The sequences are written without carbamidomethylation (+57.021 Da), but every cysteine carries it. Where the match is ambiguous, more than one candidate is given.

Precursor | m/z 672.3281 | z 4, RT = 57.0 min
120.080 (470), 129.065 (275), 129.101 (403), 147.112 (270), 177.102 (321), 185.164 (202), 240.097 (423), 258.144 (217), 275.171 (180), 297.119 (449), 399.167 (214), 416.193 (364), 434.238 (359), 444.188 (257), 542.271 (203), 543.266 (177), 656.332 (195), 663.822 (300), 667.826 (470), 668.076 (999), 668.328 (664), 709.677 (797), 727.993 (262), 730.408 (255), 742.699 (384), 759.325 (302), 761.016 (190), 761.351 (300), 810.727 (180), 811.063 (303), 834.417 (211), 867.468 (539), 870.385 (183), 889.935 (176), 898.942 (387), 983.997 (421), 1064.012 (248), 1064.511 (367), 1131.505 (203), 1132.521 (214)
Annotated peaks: [(147.112, "y1+ +K"), (275.171, "y2+ +Q"), (730.408, "y6+"), (867.468, "y7+ +H"), (434.238, "y7++"), (834.417, "y14++"), (898.942, "y15++ +E"), (983.997, "y17++ +GI"), (656.332, "y17+++"), (1064.012, "y18++ +C"), (709.677, "y18+++"), (742.699, "y19+++ +V"), (810.727, "y21+++ +GF"), (129.101, "y1-H2O+"), (258.144, "y2-NH3+"), (889.935, "y15-H2O++"), (240.097, "b2-NH3+"), (297.119, "b3-NH3+"), (444.188, "b4-NH3+"), (542.271, "b5-H2O+"), (759.325, "b7-H2O+"), (667.826, "prec-H2O++++"), (668.076, "prec-NH3++++"), (120.080, "Imm-F"), (668.328, "prec-NH3++++ isotope"), (811.063, "y21+++ isotope"), (1064.511, "y18++ isotope")]
Candidate peptides:
1. QQGFVCGIEDKEQNSVHENVLQK, highly likely
Modified residues: only the fixed ones
Chemical formula: C113H180N34O40S
Calculated mass: 2685.2817 Da
Explained intensity: 76%
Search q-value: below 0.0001
Order taken from the database: G3-F4, G7-I8, D10-V16, E18-L21

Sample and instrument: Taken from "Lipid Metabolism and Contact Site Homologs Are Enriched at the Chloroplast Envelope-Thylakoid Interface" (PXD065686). Sample species: Lathyrus oleraceus. The sample: material: chloroplast membrane fraction; extract: sucrose gradient membrane fraction, in-gel tryptic digest. The digestion used trypsin. MS/MS acquired on Orbitrap Eclipse.